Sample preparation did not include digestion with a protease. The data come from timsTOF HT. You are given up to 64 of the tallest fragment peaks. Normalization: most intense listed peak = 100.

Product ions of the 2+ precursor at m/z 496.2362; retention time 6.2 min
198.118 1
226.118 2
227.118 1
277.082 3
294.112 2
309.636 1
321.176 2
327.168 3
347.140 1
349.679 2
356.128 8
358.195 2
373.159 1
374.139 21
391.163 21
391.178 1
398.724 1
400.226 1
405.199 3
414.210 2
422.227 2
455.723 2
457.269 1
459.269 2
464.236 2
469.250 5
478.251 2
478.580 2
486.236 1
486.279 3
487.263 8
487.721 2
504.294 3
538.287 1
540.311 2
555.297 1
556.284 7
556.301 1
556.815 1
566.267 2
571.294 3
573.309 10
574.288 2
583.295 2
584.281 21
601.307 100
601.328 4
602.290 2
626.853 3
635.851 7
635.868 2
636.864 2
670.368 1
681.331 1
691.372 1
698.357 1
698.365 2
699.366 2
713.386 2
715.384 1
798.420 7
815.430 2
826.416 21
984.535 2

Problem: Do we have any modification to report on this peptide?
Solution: Yes. Present: oxidation on M9.

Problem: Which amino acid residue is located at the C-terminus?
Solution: M, methionine.

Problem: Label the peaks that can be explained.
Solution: {"226.118": "int. PQ", "277.082": "y2-NH3", "294.112": "y2", "327.168": "y3-CH4SO", "349.679": "b7²⁺", "374.139": "y3-NH3", "391.163": "y3", "400.226": "b4", "405.199": "b8-NH3²⁺", "459.269": "a5", "464.236": "precursor-CH4SO²⁺", "469.250": "b5-H2O", "487.263": "b5", "487.721": "precursor-NH3²⁺", "573.309": "a6", "583.295": "b6-H2O", "584.281": "b6-NH3", "601.307": "b6", "681.331": "b7-NH3", "698.357": "b7", "798.420": "a8", "826.416": "b8"}

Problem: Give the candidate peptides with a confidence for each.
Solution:
  VRSGSNPQM[Oxidation] [99%]

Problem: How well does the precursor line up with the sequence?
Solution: Referenced to the computed m/z of 496.2349, the error is +2.6 ppm.

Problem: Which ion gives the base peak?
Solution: Peak m/z 601.307 -> b6: the first 6 residues (VRSGSN), charge 1+.